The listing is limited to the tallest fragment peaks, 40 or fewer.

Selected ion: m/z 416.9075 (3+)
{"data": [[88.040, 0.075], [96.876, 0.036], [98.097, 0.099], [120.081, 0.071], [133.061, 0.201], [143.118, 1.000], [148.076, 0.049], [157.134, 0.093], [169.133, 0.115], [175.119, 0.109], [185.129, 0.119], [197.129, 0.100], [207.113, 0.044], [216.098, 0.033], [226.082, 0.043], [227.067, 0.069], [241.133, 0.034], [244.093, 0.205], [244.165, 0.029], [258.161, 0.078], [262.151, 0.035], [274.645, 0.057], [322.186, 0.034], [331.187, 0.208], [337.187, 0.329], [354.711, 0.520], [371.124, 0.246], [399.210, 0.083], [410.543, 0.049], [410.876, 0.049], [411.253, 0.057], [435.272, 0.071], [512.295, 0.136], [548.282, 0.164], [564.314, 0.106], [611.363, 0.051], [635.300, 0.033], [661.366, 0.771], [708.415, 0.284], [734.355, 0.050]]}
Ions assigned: y1+ +R = 175.119, y2+ +S = 262.151, y3+ +H = 399.210, y4+ +I = 512.295, y5+ +V = 611.363, y6+ +P = 708.415, y6++ = 354.711, y7++ +L = 411.253, b2+ +DQ = 244.093, b2-H2O+ = 226.082, b2-NH3+ = 227.067, a1+ = 88.040, a2+ = 216.098
Assignment: DQLALPVIHSR (confident)
Formula: C55H93N17O16 | Explained intensity: 29% | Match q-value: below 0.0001 | Observed mass: 1247.701 Da

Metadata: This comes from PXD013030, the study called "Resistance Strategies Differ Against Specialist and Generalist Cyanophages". Recorded for this sample: organism: Synechococcus; treatment: cyanophage infection. Cleavage enzyme: trypsin. Instrument: Q Exactive, HCD.